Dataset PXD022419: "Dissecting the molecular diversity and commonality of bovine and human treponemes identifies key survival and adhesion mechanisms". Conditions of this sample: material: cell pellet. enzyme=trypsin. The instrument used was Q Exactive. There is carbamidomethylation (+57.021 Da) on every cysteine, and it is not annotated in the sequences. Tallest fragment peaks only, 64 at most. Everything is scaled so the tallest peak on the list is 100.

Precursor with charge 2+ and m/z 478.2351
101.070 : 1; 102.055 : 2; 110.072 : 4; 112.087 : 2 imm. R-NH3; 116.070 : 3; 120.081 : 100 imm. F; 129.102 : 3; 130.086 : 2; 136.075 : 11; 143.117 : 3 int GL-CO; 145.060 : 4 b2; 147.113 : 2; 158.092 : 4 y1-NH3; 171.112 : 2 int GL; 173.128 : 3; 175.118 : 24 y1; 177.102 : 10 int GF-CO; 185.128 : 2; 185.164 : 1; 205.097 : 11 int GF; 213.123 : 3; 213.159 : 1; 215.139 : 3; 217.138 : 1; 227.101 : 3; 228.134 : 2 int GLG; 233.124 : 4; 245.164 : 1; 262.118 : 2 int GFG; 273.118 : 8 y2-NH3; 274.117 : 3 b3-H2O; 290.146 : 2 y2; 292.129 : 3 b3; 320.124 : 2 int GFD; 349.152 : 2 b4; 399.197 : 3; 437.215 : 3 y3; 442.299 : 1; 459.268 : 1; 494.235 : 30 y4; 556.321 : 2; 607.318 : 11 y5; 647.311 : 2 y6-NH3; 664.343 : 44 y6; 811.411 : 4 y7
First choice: SGFGLGFDR
Match confidence: almost certain
Competing matches: none
Mods: none; Elemental formula: C43H62N12O13; Calculated mass: 954.4559 Da; Mass error: -0.3 ppm; Intensity explained: 83%; Backbone bonds with an ion: 7 of 8